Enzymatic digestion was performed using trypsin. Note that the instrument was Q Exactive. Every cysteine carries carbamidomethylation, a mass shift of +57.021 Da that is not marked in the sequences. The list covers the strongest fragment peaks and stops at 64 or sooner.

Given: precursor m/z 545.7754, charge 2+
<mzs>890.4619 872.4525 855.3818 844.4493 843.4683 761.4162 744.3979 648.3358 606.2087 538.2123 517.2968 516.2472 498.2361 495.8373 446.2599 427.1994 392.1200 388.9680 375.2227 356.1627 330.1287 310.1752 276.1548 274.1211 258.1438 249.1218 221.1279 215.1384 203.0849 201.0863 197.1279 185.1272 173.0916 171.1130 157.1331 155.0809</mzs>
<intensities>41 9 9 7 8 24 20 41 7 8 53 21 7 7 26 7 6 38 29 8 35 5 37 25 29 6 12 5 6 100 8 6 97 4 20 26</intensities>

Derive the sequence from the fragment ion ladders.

The neutral mass of the precursor (m/z 545.7754, 2+) is 1089.536 Da.

Here is the y series, read from the C-terminus and starting from water plus a proton (19.018):
y2 276.1548: +257.1370 = a gap, perhaps E + K, or R + T
y3 375.2227: +99.0679 = V
y4 446.2599: +71.0372 = A
y5 517.2968: +71.0369 = A
y6 648.3358: +131.0390 = M
y7 761.4162: +113.0804 = L/I
y8 890.4619: +129.0457 = E
From the last y ion to the intact peptide (MH+): 200.08 = a gap, perhaps A + E

b series, reading in from the N-terminus, initial value a proton (1.007):
b2 201.0863: +200.0790 = a gap, perhaps A + E
b3 330.1287: +129.0424 = E

These singly charged ions give only part of the sequence: (200.0790 Da)ELMAAV(257.1370 Da). L is written for L/I.

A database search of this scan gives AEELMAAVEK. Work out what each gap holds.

- AE: calculated 200.080, observed 200.0790
- EK: calculated 257.138, observed 257.1370
The whole peptide comes to 1089.538 Da, against 1089.536 measured.

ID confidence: firm
Peak labels: int(AV) 171.11, a2 173.09, b2 201.09, int(MA) 203.08, y2-H2O 258.14, int(MAA) 274.12, y2 276.15, b3 330.13, y3 375.22, y4 446.26, y5 517.30, y6 648.34, y7-NH3 744.40, y7 761.42, y8-H2O 872.45, y8 890.46